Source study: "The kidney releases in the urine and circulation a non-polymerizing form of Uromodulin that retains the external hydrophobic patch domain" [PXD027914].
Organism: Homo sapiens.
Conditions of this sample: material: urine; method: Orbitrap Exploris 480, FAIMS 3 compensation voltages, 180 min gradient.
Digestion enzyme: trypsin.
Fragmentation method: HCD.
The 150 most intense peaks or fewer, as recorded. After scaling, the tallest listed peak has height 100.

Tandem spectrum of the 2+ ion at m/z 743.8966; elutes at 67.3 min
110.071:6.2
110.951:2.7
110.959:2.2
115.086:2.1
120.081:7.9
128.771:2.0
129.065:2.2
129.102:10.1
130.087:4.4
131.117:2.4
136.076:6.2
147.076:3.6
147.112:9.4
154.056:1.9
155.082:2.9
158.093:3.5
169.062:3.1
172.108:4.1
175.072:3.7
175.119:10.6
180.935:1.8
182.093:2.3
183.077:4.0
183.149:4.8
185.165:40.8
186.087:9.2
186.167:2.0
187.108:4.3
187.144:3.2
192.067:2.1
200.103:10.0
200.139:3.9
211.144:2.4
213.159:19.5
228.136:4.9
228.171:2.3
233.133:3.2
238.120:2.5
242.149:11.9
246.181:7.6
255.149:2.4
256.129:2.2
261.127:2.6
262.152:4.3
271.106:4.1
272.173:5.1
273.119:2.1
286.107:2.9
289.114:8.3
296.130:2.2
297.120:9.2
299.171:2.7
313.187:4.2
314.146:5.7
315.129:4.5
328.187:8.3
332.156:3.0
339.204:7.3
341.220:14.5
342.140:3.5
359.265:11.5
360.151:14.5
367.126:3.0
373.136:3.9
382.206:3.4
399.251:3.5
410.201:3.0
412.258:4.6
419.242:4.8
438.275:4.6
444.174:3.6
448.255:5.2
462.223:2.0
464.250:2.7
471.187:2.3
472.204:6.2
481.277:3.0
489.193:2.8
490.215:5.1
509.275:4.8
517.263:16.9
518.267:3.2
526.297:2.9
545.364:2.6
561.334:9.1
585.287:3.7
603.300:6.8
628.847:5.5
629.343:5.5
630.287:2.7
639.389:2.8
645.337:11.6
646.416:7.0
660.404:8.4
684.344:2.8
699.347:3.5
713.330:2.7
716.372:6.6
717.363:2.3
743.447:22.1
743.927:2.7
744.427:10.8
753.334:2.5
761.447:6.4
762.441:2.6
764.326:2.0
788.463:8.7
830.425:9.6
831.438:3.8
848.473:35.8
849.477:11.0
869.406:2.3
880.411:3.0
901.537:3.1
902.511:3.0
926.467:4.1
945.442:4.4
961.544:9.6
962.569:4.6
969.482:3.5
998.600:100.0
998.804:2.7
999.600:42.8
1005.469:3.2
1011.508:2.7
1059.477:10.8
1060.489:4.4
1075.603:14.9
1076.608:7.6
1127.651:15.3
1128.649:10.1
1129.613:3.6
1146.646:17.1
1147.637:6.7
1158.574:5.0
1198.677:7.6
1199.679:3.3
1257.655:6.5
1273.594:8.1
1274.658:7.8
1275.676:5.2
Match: SSNAEPLQVLSVSR - 99%
Formula: C62H107N19O23 | Monoisotopic mass: 1485.7787 Da | Error: -0.0 ppm | Bonds covered: 11 of 13 | Protein's organism: Homo sapiens | Residues whose order the peaks leave open: S11-V12
Peak assignments: 175.119 [y1+], 262.152 [y2+], 448.255 [y4+], 561.334 [y5+], 660.404 [y6+], 788.463 [y7+], 901.537 [y8+], 998.600 [y9+], 1127.651 [y10+], 1198.677 [y11+], 175.072 [b2+], 289.114 [b3+], 360.151 [b4+], 489.193 [b5+], 926.467 [b9+], 158.093 [y1-NH3+], 271.106 [b3-H2O+], 342.140 [b4-H2O+], 471.187 [b5-H2O+], 147.076 [a2+], 332.156 [a4+], 273.119 [internal SNA], 297.120 [internal NAE-H2O], 315.129 [internal NAE], 339.204 [internal PLQ], 438.275 [internal PLQV], 999.600 [y9+ isotope], 1128.649 [y10+ isotope], 1199.679 [y11+ isotope]
Looks chimeric with: VLQANISDTSVIVK [z=2] - 147.112 [y1+], 213.159 [b2+], 246.181 [y2+], 341.220 [b3+], 359.265 [y3+], 412.258 [b4+], 526.297 [b5+], 545.364 [y5+], 646.416 [y6+], 761.447 [y7+], 848.473 [y8+], 1075.603 [y10+]